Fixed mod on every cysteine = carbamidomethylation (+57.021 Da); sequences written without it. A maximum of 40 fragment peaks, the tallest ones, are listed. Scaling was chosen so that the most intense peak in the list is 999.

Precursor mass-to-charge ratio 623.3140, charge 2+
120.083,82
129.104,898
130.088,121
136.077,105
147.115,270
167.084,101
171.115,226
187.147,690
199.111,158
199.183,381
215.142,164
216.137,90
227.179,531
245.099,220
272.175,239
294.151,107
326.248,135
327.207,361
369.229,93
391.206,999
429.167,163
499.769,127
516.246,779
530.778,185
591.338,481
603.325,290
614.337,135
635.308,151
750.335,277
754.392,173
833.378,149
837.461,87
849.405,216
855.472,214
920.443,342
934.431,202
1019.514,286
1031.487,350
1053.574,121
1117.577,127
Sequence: TIPTDDPEVMK (confidence 99%)
Calculated monoisotopic mass: 1244.5959 Da | Error: +14.1 ppm | Intensity explained: 38% | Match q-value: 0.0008 | Taxon: Carnobacterium divergens | Measured neutral mass: 1244.613 Da
Peak identities: 129.104: y(1)-H2O | 516.246: y(9)^2 | 187.147: a(2) | 1031.487: y(9) | 603.325: y(5) | 147.115: y(1) | 934.431: y(8) | 215.142: b(2) | 429.167: internal PTDD | 833.378: y(7) | 130.088: y(1)-NH3

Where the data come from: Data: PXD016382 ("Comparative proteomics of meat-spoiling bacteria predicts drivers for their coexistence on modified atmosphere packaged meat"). Cleavage enzyme: trypsin. Mass spectrometer: Q Exactive HF-X. Fragmentation method: HCD.